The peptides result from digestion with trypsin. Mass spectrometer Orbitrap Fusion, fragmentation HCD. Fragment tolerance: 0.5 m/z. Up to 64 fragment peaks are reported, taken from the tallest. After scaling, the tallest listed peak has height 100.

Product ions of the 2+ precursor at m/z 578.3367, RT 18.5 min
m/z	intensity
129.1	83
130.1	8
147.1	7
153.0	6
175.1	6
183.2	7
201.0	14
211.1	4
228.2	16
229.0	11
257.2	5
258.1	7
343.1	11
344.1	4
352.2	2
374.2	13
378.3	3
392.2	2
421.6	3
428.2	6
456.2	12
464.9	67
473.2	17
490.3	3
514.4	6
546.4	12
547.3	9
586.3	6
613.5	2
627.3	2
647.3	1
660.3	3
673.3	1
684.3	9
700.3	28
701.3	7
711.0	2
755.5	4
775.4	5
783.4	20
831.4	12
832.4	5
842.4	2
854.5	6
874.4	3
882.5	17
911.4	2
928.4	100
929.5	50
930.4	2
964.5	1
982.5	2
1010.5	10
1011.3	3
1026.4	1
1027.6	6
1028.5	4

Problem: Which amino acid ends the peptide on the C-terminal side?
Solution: It is arginine (R).

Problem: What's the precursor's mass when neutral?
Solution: 1154.659 Da, the result of (m/z minus 1.00728) times 2.

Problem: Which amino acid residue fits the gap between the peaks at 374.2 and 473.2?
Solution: Observed 99.0, residue mass 99.1, matched to valine (V).

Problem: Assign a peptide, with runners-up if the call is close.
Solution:
#1 KVPMNIVAQR, probability 0.99

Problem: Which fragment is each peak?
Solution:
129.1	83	unassigned
130.1	8	unassigned
147.1	7	unassigned
153.0	6	unassigned
175.1	6	y1
183.2	7	unassigned
201.0	14	unassigned
211.1	4	b2-NH3
228.2	16	b2
229.0	11	unassigned
257.2	5	unassigned
258.1	7	unassigned
343.1	11	unassigned
344.1	4	unassigned
352.2	2	unassigned
374.2	13	y3
378.3	3	unassigned
392.2	2	unassigned
421.6	3	unassigned
428.2	6	a4
456.2	12	b4
464.9	67	y8++
473.2	17	y4
490.3	3	unassigned
514.4	6	y9++
546.4	12	unassigned
547.3	9	unassigned
586.3	6	y5
613.5	2	unassigned
627.3	2	unassigned
647.3	1	unassigned
660.3	3	unassigned
673.3	1	unassigned
684.3	9	unassigned
700.3	28	y6
701.3	7	y6 13C
711.0	2	unassigned
755.5	4	unassigned
775.4	5	unassigned
783.4	20	unassigned
831.4	12	y7
832.4	5	y7 13C
842.4	2	unassigned
854.5	6	unassigned
874.4	3	unassigned
882.5	17	unassigned
911.4	2	y8-NH3
928.4	100	y8
929.5	50	y8 13C
930.4	2	unassigned
964.5	1	b9-NH3
982.5	2	unassigned
1010.5	10	y9-NH3
1011.3	3	y9-NH3 13C
1026.4	1	unassigned
1027.6	6	y9
1028.5	4	y9 13C

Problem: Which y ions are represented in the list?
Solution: y1, y3, y4, y5, y6, y7, y8 and y9.

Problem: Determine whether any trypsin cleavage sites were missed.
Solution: 1: after K1.

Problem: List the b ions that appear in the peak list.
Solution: b2 and b4.